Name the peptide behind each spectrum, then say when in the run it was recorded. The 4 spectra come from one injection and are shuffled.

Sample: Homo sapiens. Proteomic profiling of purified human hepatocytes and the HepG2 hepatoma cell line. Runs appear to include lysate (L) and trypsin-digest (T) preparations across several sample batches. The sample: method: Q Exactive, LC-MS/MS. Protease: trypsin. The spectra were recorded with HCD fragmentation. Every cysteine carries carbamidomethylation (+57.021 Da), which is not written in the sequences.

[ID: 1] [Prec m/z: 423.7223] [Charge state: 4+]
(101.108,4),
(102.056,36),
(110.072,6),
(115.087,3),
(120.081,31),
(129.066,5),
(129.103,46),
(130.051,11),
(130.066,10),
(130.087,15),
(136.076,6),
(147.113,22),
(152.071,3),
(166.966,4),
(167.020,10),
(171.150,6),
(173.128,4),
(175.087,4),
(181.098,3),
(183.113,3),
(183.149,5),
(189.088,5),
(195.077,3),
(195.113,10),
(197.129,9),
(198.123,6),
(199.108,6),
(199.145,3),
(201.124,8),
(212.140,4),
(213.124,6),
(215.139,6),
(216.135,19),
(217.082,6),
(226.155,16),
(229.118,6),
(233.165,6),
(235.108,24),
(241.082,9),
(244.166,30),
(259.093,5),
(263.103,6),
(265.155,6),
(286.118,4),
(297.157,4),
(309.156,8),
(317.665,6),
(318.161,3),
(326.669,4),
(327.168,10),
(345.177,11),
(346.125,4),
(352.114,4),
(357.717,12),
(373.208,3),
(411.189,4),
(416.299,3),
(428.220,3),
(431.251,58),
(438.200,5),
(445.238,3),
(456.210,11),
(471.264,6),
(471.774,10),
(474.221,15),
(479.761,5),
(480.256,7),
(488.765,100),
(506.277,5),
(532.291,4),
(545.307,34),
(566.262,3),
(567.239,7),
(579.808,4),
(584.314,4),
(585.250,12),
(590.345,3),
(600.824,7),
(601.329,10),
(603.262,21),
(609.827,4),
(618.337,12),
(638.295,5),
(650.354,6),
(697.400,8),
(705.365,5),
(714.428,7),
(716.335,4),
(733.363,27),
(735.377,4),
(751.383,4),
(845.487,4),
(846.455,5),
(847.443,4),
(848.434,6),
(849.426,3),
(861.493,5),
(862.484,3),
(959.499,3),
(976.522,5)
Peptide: KSEEEIDFLRSNPK [99%]
Peaks accounted for:
488.77 → y8(2+)
431.25 → y7(2+)
129.10 → y1-H2O
102.06 → E immonium
545.31 → y9(2+)
120.08 → F immonium
244.17 → y2
235.11 → int. DF-CO
147.11 → y1
603.26 → b5
216.14 → b2
226.16 → y2-H2O
474.22 → b4
130.09 → y1-NH3
357.72 → y6(2+)
585.25 → b5-H2O
345.18 → b3
456.21 → b4-H2O
327.17 → b3-H2O
241.08 → int. EE-H2O
201.12 → int. ID-CO
697.40 → y6-NH3
480.26 → y8-NH3(2+)
600.82 → y10-H2O(2+)
714.43 → y6
263.10 → int. DF
217.08 → int. SE
199.11 → b2-NH3
198.12 → b2-H2O
229.12 → int. ID
976.52 → y8
479.76 → y8-H2O(2+)
259.09 → int. EE
861.49 → y7
189.09 → int. SE-CO
584.31 → y5-NH3
346.13 → int. SEE
532.29 → int. DFLR
609.83 → y10(2+)
101.11 → a1
959.50 → y8-NH3
445.24 → y4
Eluted at 76.2 min

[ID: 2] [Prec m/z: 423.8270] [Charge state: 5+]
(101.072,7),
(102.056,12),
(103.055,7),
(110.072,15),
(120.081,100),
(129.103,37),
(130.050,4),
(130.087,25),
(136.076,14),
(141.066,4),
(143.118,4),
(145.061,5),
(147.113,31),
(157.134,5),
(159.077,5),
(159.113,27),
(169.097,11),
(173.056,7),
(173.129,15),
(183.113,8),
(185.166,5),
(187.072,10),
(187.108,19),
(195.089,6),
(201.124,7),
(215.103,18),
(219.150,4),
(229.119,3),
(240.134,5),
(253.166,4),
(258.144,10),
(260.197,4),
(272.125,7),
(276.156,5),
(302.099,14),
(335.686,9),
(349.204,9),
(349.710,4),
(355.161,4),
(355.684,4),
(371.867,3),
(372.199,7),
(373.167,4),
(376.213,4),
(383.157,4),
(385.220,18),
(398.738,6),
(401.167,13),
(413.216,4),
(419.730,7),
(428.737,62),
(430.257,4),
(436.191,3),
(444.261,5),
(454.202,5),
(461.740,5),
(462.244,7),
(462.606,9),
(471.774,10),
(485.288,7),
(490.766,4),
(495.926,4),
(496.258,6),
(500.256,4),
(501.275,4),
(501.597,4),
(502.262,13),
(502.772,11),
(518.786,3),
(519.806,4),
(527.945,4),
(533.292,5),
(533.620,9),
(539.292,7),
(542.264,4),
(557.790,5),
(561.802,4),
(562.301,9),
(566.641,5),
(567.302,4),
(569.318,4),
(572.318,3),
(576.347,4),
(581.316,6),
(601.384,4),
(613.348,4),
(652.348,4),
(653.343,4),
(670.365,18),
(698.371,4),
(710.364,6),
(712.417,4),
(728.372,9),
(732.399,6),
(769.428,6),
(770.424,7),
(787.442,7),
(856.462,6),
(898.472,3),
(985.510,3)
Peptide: VDGEVLRTNQFSVTRHEK [99%]
Peaks accounted for:
120.08 → F immonium
428.74 → y7(2+)
129.10 → y1-H2O
147.11 → y1
130.09 → y1-NH3
187.11 → a2
670.37 → y5
215.10 → b2
110.07 → H immonium
173.13 → int. VT-CO
302.10 → int. DGE
401.17 → b4
102.06 → E immonium
187.07 → int. GE
258.14 → y2-H2O
335.69 → y5(2+)
183.11 → int. VT-H2O
272.13 → b3
101.07 → Q immonium
372.20 → int. RTN
201.12 → int. VT
173.06 → int. DG
485.29 → int. LRTN
539.29 → y13(3+)
419.73 → y7-H2O(2+)
769.43 → b7
856.46 → y7
444.26 → int. SVTR
276.16 → y2
145.06 → int. DG-CO
159.08 → int. GE-CO
557.79 → y9-NH3(2+)
652.35 → y5-H2O
383.16 → b4-H2O
500.26 → int. RTNQ
413.22 → y3
653.34 → y5-NH3
376.21 → b7-H2O(2+)
569.32 → y4
501.60 → y12(3+)
572.32 → y14(3+)
229.12 → int. EV
Eluted at 71.4 min

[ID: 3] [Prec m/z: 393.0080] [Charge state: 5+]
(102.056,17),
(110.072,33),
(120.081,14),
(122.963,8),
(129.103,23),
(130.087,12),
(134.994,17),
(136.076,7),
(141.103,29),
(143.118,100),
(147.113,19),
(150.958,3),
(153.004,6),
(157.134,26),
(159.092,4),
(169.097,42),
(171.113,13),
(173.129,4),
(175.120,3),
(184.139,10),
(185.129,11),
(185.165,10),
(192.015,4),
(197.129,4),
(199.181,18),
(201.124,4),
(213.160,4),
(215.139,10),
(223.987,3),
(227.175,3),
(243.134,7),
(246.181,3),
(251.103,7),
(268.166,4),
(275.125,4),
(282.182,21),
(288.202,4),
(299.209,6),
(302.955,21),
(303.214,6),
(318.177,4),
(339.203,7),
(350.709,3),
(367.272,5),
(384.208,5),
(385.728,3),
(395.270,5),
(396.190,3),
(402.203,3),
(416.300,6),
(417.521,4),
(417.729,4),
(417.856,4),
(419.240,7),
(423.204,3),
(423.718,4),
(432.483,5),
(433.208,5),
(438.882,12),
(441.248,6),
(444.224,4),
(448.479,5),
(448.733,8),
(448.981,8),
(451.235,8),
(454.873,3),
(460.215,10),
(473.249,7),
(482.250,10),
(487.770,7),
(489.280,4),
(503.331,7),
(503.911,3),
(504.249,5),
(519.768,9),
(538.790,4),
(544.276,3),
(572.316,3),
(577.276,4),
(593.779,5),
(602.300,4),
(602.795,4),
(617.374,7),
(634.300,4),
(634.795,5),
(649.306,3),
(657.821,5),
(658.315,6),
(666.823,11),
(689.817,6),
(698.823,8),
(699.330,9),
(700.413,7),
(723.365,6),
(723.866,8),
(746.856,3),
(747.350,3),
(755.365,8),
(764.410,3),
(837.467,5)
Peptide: GIPALIENDHHM[Oxidation]NSIRK [99%]
Peaks accounted for:
143.12 → a2
110.07 → H immonium
129.10 → y1-H2O
282.18 → int. IPA
147.11 → y1
102.06 → E immonium
171.11 → b2
130.09 → y1-NH3
666.82 → y11-CH4SO(2+)
699.33 → y11(2+) 13C
519.77 → y8(2+)
755.37 → y12(2+)
723.87 → y12-CH4SO(2+) 13C
698.82 → y11(2+)
451.24 → y7(2+)
617.37 → y5
503.33 → y4
419.24 → y7-CH4SO(2+)
339.20 → b4
487.77 → y8-CH4SO(2+)
700.41 → y6-CH4SO
723.37 → y12-CH4SO(2+)
689.82 → y11-H2O(2+)
303.21 → y2
416.30 → y3
504.25 → y12(3+) 13C
837.47 → y7-CH4SO
634.30 → y10(2+)
602.30 → y10-CH4SO(2+)
268.17 → b3
577.28 → y9(2+)
764.41 → y6
503.91 → y12(3+)
423.20 → y10(3+)
746.86 → y12-NH3(2+)
Eluted at 69.5 min

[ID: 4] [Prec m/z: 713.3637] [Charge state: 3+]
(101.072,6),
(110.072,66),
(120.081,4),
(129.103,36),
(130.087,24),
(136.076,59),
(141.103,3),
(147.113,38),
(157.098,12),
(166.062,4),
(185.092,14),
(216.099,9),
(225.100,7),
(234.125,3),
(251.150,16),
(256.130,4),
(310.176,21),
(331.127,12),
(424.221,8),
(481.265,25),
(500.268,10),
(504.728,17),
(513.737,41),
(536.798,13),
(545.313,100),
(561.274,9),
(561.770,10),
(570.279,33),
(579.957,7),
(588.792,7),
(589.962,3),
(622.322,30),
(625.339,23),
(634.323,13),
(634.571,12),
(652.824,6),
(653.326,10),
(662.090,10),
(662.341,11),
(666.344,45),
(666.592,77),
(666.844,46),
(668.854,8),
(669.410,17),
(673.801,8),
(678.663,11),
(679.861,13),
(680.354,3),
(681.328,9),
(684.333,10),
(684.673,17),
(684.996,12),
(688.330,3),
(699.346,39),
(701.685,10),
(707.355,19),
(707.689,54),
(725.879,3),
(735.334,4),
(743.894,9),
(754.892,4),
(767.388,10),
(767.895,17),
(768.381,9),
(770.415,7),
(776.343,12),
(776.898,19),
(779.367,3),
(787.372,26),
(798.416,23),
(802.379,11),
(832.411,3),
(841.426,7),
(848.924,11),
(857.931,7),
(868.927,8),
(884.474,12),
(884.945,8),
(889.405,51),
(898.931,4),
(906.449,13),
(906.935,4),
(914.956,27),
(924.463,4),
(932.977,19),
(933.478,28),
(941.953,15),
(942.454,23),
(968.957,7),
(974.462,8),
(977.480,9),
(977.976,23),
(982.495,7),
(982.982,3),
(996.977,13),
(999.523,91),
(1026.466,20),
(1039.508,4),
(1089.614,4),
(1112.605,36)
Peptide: ASQRLISQDIHSNTYNYK [99%]
Peaks accounted for:
999.52 → b9
110.07 → H immonium
136.08 → Y immonium
707.69 → precursor-NH3(3+)
889.41 → y7
513.74 → y8(2+)
147.11 → y1
1112.61 → b10
129.10 → y1-H2O
570.28 → y9(2+)
914.96 → b16(2+)
130.09 → y1-NH3
625.34 → b11(2+)
310.18 → y2
1026.47 → y8
707.36 → precursor-H2O(3+)
669.41 → b6
504.73 → y8-H2O(2+)
767.90 → b14-NH3(2+)
251.15 → int. IH
906.45 → b16-NH3(2+)
331.13 → int. SQD
802.38 → y6
848.92 → b15-H2O(2+)
767.39 → b14-H2O(2+)
561.77 → y9-NH3(2+)
500.27 → b9(2+)
561.27 → y9-H2O(2+)
216.10 → int. SQ
668.85 → b12(2+)
424.22 → y3
982.50 → b9-NH3
225.10 → int. HS
857.93 → b15(2+)
101.07 → Q immonium
735.33 → y12(2+)
688.33 → y5
725.88 → b13(2+)
Eluted at 71.5 min